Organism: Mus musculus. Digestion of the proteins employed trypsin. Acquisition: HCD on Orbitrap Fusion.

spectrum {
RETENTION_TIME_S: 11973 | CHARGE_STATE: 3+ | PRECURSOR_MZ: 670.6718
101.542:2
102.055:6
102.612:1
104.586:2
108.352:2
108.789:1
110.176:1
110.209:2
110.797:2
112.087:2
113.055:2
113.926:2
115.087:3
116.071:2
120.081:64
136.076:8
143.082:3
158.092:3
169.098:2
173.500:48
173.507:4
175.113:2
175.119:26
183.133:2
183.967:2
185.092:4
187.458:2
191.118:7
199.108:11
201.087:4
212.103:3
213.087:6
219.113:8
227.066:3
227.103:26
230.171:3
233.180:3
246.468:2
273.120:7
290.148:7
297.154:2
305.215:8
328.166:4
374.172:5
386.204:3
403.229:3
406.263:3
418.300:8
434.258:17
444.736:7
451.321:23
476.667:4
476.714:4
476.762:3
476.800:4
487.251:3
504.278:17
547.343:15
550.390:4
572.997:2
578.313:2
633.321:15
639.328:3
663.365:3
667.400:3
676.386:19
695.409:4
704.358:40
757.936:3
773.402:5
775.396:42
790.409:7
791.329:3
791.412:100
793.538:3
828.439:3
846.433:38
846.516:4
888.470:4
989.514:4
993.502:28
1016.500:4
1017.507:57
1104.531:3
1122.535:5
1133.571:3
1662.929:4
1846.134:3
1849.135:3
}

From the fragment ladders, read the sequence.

Precursor record: m/z 670.6718 | charge 3+ | neutral mass 2008.994 Da.

y series, read from the C-terminus, starting from water plus a proton (19.018):
y1 175.119: +156.101 = R
y2 290.148: +115.029 = D
y3 403.229: +113.081 = L/I
y4 504.278: +101.049 = T
y5 633.321: +129.043 = E
y6 704.358: +71.037 = A
y7 775.396: +71.038 = A
y8 846.433: +71.037 = A
y9 993.502: +147.069 = F
y10 1122.535: +129.033 = E
Whole peptide (MH+) minus the last y ion: 887.47 = an open gap

b-ion ladder, read starting at the N-terminus, from a single proton (1.007):
b1 434.258: +433.251 = E with the terminal +304.21
b2 547.343: +113.085 = L/I
b3 676.386: +129.043 = E
b4 791.412: +115.026 = D
b5 888.470: +97.058 = P
b6 1017.507: +129.037 = E

The assignment is (tmtpro)-ELEDPEFAAAETLDR, and calculation gives its mass as 2008.991 Da. The ladders do not distinguish L from I.

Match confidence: firm, 99%
Identified fragments: immonium E (102.06), immonium R-NH3 (112.09), internal AA-CO (115.09), immonium F (120.08), internal AA (143.08), y1-NH3 (158.09), y1 (175.12), internal DP-CO (185.09), internal FA-CO (191.12), internal PE-CO (199.11), internal AE (201.09), internal DP (213.09), internal FA (219.11), internal PE (227.10), y2-NH3 (273.12), y2 (290.15), tag ion (305.22), internal PEF (374.17), y3-NH3 (386.20), y3 (403.23), a1 (406.26), b1 (434.26), y4-NH3 (487.25), y4 (504.28), b2 (547.34), y5 (633.32), b3 (676.39), y6 (704.36), b4-H2O (773.40), y7 (775.40), b4 (791.41), y8 (846.43), b5 (888.47), a6 (989.51), y9 (993.50), b6 (1017.51), y10-H2O (1104.53), y10 (1122.54)